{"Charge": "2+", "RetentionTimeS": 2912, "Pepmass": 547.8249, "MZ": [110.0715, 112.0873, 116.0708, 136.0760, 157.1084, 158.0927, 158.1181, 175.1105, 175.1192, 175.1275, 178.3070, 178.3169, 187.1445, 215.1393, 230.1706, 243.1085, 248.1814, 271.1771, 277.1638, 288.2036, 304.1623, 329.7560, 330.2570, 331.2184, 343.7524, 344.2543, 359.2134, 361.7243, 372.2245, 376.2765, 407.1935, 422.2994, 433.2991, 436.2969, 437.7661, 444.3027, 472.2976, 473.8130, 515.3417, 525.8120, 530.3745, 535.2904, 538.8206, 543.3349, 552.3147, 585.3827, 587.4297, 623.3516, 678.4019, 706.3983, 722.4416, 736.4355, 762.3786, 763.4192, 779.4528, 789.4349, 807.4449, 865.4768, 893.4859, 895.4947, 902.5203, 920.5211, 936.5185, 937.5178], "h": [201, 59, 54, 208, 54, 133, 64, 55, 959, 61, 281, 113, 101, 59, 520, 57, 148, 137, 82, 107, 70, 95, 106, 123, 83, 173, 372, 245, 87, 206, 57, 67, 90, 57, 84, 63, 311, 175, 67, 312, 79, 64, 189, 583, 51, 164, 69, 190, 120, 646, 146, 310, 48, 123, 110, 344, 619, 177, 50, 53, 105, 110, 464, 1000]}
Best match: (+229.16)-ELAYTIR [0.50]; alternatively (+229.16)-ELAYTLR [0.50]
Marked peaks (first sequence): 175.12 is y1+; 288.20 is y2+; 552.31 is y4+; 623.35 is y5+; 736.44 is y6+; 359.21 is b1+; 472.30 is b2+; 543.33 is b3+; 706.40 is b4+; 807.44 is b5+; 157.11 is y1-H2O+; 158.09 is y1-NH3+; 271.18 is y2-NH3+; 372.22 is y3-NH3+; 535.29 is y4-NH3+; 789.43 is b5-H2O+; 902.52 is b6-H2O+; 331.22 is a1+; 444.30 is a2+; 515.34 is a3+; 678.40 is a4+; 779.45 is a5+; 538.82 is precursor-H2O++; 187.14 is internal-TI-CO; 215.14 is internal-TI; 112.09 is R-NH3 immonium; 136.08 is Y immonium; 230.17 is whole tag

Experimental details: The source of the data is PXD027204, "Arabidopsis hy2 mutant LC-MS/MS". Derived from Arabidopsis thaliana. The study asks how the phytochromobilin synthase gene HY2 takes part in the salt stress response of Arabidopsis. Seedlings of wild type (Col-4) and the hy2 mutant were treated with 200 mM NaCl or water (mock) for 5 h. Proteins were compared by TMT6-labelled quantitative proteomics with peptide pre-fractionation. Conditions of this sample: strain: Col-4; material: seedlings; genotype: wild type; medium: half-strength Murashige and Skoog, 1% sucrose, agar; fraction: 5. The sample was digested using trypsin. MS2 spectra: HCD, acquired on Orbitrap Fusion Lumos.